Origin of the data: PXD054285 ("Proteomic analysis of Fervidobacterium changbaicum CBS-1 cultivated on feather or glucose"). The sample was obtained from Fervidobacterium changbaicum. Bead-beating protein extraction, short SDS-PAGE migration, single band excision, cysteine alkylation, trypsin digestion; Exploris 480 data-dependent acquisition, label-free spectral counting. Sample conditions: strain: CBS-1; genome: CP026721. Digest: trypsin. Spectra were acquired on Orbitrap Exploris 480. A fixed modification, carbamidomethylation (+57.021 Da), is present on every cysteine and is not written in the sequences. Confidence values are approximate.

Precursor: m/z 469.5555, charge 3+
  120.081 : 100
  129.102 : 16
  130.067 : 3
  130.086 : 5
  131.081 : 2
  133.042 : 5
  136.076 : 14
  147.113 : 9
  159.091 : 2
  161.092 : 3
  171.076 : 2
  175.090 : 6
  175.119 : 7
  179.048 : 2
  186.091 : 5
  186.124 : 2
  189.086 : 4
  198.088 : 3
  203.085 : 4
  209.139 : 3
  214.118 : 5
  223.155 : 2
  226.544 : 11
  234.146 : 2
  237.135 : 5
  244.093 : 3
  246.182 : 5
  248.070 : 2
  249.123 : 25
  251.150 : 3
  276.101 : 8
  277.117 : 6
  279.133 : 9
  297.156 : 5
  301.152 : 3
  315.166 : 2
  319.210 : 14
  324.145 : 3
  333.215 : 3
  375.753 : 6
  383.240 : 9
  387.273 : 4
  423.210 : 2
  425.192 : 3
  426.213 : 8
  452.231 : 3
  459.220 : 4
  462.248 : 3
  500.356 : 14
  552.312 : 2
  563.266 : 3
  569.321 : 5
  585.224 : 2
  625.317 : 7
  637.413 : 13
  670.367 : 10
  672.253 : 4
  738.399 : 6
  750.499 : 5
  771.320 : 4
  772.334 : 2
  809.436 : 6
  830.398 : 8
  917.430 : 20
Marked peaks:
| m/z | ion |
|---|---|
| 147.113 | y1 +K |
| 246.182 | y2 +V |
| 383.240 | y3 +H |
| 569.321 | y4 +W |
| 670.367 | y5 +T |
| 830.398 | y6 +C |
| 917.430 | y7 +S |
| 459.220 | y7 2+ |
| 277.117 | b2 +FE |
| 129.102 | y1-H2O |
| 130.086 | y1-NH3 |
| 249.123 | a2 |
| 209.139 | internal-HV-CO |
| 214.118 | internal-GGV |
| 237.135 | internal-HV |
| 244.093 | internal-EGG |
| 248.070 | internal-SC |
| 301.152 | internal-GGVS |
| 324.145 | internal-WH |
| 425.192 | internal-TWH |
| 585.224 | internal-CTWH |
| 120.081 | imm. F |
| 133.042 | imm. C(cam) |
| 159.091 | imm. W |
Candidates, best first:
* FEGGVSCTWHVK (prob. 99%)
Modified residues: only the fixed ones | Formula: C63H91N17O18S | Error: -0.1 ppm | Explained intensity: 56% | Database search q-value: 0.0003 | From protein: DUF861 domain-containing protein (CBS1_03055, A0ABX5QQT1) | Organism: Fervidobacterium changbaicum | Precursor neutral mass: 1405.645 Da | Order not fixed by the main ion series: F1-E2, G3-V5